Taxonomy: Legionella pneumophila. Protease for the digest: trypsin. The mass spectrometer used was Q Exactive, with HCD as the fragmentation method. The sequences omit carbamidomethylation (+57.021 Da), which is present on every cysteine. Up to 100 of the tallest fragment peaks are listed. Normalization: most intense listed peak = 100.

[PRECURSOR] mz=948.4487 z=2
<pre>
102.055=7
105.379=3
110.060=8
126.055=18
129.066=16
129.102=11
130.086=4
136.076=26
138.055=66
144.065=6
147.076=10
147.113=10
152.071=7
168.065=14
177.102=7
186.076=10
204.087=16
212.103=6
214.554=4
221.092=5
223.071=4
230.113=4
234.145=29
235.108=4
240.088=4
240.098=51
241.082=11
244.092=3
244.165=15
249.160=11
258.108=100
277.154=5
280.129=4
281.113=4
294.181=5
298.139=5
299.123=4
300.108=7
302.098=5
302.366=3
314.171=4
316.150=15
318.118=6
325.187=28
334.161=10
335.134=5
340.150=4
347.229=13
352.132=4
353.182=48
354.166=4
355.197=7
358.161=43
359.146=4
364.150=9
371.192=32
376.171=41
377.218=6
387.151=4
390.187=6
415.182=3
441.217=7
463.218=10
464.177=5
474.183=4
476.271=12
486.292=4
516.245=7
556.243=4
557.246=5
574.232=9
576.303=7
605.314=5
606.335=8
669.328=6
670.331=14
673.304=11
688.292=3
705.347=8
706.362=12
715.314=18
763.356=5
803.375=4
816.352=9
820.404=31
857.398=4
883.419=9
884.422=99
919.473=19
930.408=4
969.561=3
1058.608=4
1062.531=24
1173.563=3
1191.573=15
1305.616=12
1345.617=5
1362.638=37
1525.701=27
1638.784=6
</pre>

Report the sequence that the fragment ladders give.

The precursor ion at m/z 948.4487 carries charge 2+, so its neutral mass is 1894.883 Da.

y ions, from the C-terminus, starting at water plus a proton (19.018):
y1 147.113: +128.095 = K
y2 234.145: +87.032 = S
y3 347.229: +113.084 = L/I
y4 476.271: +129.042 = E
y5 605.314: +129.043 = E
y6 706.362: +101.048 = T
y7 820.404: +114.042 = N
y8 919.473: +99.069 = V
y9 1062.531: +143.058 = E(+14.02)
y10 1191.573: +129.042 = E
y11 1305.616: +114.043 = N
y12 1362.638: +57.022 = G
y13 1525.701: +163.063 = Y
y14 1638.784: +113.083 = L/I
From the end of the y ladder to the whole peptide (MH+): 257.11 = perhaps A + W, or E + Q (order unknown)

Reading the b ions from the N-terminus, with a proton (1.007) as the start:
b2 258.108: +257.101 = perhaps A + W, or C(+57.02) + P, or E + Q (order unknown)
b3 371.192: +113.084 = L/I

Putting the steps together: {257.101}LYGNEE(me)VNTEELSK. This is not a full sequence. Read L as L or I.

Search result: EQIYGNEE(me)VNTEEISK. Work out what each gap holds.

EQ accounts for the 257.101 gap (calc. 257.101).
The peptide's calculated mass is 1894.880 Da.

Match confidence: 90%
Annotation: 147.11 is y1 | 234.15 is y2 | 347.23 is y3 | 476.27 is y4 | 605.31 is y5 | 706.36 is y6 | 820.40 is y7 | 919.47 is y8 | 1062.53 is y9 | 1191.57 is y10 | 1305.62 is y11 | 1362.64 is y12 | 1525.70 is y13 | 763.36 is y13²⁺ | 1638.78 is y14 | 258.11 is b2 | 371.19 is b3 | 129.10 is y1-H2O | 130.09 is y1-NH3 | 803.38 is y7-NH3 | 1173.56 is y10-H2O | 1345.62 is y12-NH3 | 673.30 is y12-NH3²⁺ | 240.10 is b2-H2O | 241.08 is b2-NH3 | 353.18 is b3-H2O | 354.17 is b3-NH3 | 516.25 is b4-H2O | 688.29 is b6-NH3 | 816.35 is b7-H2O | 102.06 is a1 | 230.11 is a2 | 221.09 is YG internal | 244.09 is NE internal | 249.16 is IY-CO internal | 277.15 is IY internal | 335.13 is YGN internal | 387.15 is NEE(me) internal | 464.18 is YGNE internal | 474.18 is NTEE internal | 136.08 is immonium Y